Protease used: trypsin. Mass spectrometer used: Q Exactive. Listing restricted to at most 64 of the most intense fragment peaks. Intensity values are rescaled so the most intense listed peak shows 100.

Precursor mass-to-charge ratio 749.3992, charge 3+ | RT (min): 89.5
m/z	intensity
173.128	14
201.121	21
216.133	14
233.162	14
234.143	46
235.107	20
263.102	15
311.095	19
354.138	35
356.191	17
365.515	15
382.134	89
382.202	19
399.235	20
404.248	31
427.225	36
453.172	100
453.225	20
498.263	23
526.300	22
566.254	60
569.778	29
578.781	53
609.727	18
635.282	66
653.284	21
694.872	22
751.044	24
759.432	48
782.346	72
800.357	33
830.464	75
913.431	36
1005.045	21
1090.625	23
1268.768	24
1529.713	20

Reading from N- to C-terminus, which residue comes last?
K, lysine.

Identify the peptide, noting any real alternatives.
(+42.01)-SDHALSFLKDFLAGGVAAAVSK - 99%

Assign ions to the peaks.
* 173.128 = int. LS-CO
* 201.121 = int. LS
* 216.133 = y2-H2O
* 234.143 = y2
* 235.107 = int. SF
* 263.102 = int. DF
* 354.138 = a3
* 382.134 = b3
* 404.248 = y4
* 453.172 = b4
* 566.254 = b5
* 569.778 = b10-H2O^2
* 578.781 = b10^2
* 635.282 = b6-H2O
* 653.284 = b6
* 759.432 = y9
* 782.346 = b7-H2O
* 800.357 = b7
* 830.464 = y10
* 913.431 = b8
* 1090.625 = y12

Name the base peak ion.
The peak at m/z 453.172 is the ion b4, which here means the first 4 residues (SDHA), charge 1+.